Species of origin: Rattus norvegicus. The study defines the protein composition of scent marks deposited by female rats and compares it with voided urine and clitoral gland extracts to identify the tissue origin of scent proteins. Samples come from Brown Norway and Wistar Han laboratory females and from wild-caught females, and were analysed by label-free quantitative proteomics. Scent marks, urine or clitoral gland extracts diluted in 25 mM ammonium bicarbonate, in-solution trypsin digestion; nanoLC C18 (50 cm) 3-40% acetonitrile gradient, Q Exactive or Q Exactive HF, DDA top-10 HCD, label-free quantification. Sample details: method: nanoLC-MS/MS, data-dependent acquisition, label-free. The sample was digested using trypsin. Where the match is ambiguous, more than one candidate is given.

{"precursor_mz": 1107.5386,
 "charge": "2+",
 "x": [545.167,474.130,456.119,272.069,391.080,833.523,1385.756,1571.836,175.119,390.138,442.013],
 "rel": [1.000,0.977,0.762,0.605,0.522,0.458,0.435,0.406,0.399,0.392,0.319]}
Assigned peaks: 175.119 -> y1; 833.523 -> y7; 272.069 -> b2; 474.130 -> b4; 545.167 -> b5; 456.119 -> b4-H2O
Rank 1: C[+57.0215]Q[-17.0265]SDAVWGDHEIGYLLLVR (0.40)